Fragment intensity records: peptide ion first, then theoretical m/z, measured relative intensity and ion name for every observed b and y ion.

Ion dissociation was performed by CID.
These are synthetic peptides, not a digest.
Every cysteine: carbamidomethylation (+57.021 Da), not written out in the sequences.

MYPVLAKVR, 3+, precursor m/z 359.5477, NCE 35
1. 586.404 / 3% (y5)
2. 473.319 / 46% (y4)
3. 392.164 / 100% (b3)
4. 343.240 / 34% (y6(2+))
5. 295.111 / 16% (b2)
6. 293.705 / 2% (y5(2+))
7. 274.187 / 1% (y2)
8. 175.119 / 8% (y1)

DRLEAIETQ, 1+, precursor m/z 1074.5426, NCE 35
1. 959.516 / 100% (y8)
2. 928.473 / 13% (b8)
3. 827.426 / 34% (b7)
4. 698.383 / 5% (b6)
5. 585.299 / 3% (b5)
6. 514.262 / 9% (b4)

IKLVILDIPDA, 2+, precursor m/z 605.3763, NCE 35
1. 1096.661 / 2% (y10)
2. 968.566 / 5% (y9)
3. 908.618 / 100% (b8)
4. 855.482 / 2% (y8)
5. 795.534 / 22% (b7)
6. 756.414 / 17% (y7)
7. 680.507 / 40% (b6)
8. 643.330 / 21% (y6)
9. 567.423 / 36% (b5)
10. 560.852 / 19% (b10(2+))
11. 548.834 / 17% (y10(2+))
12. 530.246 / 15% (y5)
13. 503.339 / 3% (b9(2+))
14. 454.339 / 16% (b4)
15. 415.219 / 14% (y4)
16. 398.271 / 2% (b7(2+))
17. 355.270 / 3% (b3)
18. 302.135 / 79% (y3)
19. 284.215 / 3% (b5(2+))
20. 242.186 / 3% (b2)
21. 205.082 / 1% (y2)

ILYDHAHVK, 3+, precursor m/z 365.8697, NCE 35
1. 491.759 / 51% (y8(2+))
2. 475.248 / 1% (b8(2+))
3. 435.217 / 100% (y7(2+))
4. 425.714 / 8% (b7(2+))
5. 353.685 / 2% (y6(2+))
6. 296.172 / 5% (y5(2+))
7. 227.642 / 2% (y4(2+))
8. 227.175 / 13% (b2)

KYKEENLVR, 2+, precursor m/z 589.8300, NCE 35
1. 1050.558 / 68% (y8)
2. 1004.541 / 18% (b8)
3. 905.473 / 6% (b7)
4. 887.495 / 81% (y7)
5. 792.389 / 2% (b6)
6. 759.400 / 85% (y6)
7. 678.346 / 7% (b5)
8. 630.357 / 40% (y5)
9. 549.303 / 10% (b4)
10. 525.783 / 100% (y8(2+))
11. 502.774 / 4% (b8(2+))
12. 501.314 / 33% (y4)
13. 444.251 / 34% (y7(2+))
14. 420.261 / 11% (b3)
15. 387.271 / 7% (y3)
16. 380.203 / 1% (y6(2+))
17. 339.676 / 2% (b5(2+))
18. 315.682 / 1% (y5(2+))
19. 292.166 / 30% (b2)
20. 275.155 / 12% (b4(2+))
21. 274.187 / 9% (y2)
22. 175.119 / 12% (y1)

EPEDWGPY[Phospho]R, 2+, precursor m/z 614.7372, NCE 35
1. 1054.355 / 1% (b8)
2. 873.329 / 6% (y6)
3. 758.302 / 13% (y5)
4. 657.251 / 1% (b5)
5. 572.223 / 100% (y4)
6. 550.216 / 2% (y8(2+))
7. 515.201 / 24% (y3)
8. 501.689 / 4% (y7(2+))
9. 471.172 / 1% (b4)

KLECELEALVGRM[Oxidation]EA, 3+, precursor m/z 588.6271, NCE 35
1. 1086.550 / 18% (b9)
2. 973.466 / 25% (b8)
3. 902.429 / 5% (b7)
4. 862.445 / 2% (y8)
5. 837.913 / 40% (b14(2+))
6. 818.389 / 1% (y14(2+))
7. 791.408 / 6% (y7)
8. 773.386 / 24% (b6)
9. 699.874 / 16% (b12(2+))
10. 678.324 / 49% (y6)
11. 660.302 / 6% (b5)
12. 621.824 / 9% (b11(2+))
13. 593.313 / 15% (b10(2+))
14. 579.255 / 100% (y5)
15. 552.790 / 3% (y10(2+))
16. 543.779 / 51% (b9(2+))
17. 531.260 / 5% (b4)
18. 522.234 / 9% (y4)
19. 496.247 / 1% (y9(2+))
20. 487.237 / 21% (b8(2+))
21. 451.718 / 3% (b7(2+))
22. 431.726 / 4% (y8(2+))
23. 396.208 / 4% (y7(2+))
24. 387.197 / 3% (b6(2+))
25. 371.229 / 2% (b3)
26. 366.133 / 2% (y3)
27. 339.666 / 13% (y6(2+))

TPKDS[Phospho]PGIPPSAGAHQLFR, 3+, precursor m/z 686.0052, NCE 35
1. 1180.622 / 4% (y11)
2. 1083.569 / 6% (y10)
3. 986.517 / 2% (y9)
4. 941.448 / 1% (b18(2+))
5. 899.485 / 2% (y8)
6. 876.386 / 24% (b8)
7. 828.448 / 4% (y7)
8. 811.372 / 1% (b16(2+))
9. 771.426 / 1% (y6)
10. 763.302 / 4% (b7)
11. 747.343 / 2% (b15(2+))
12. 724.394 / 6% (y14(2+))
13. 700.389 / 3% (y5)
14. 647.357 / 20% (y12(2+))
15. 643.295 / 2% (b13(2+))
16. 614.784 / 2% (b12(2+))
17. 609.228 / 2% (b5)
18. 590.815 / 100% (y11(2+))
19. 579.266 / 1% (b11(2+))
20. 563.330 / 3% (y4)
21. 542.288 / 4% (y10(2+))
22. 493.762 / 2% (y9(2+))
23. 487.223 / 2% (b9(2+))
24. 438.697 / 4% (b8(2+))
25. 435.271 / 1% (y3)
26. 414.727 / 1% (y7(2+))
27. 353.644 / 1% (b6(2+))
28. 350.698 / 1% (y5(2+))
29. 282.169 / 2% (y4(2+))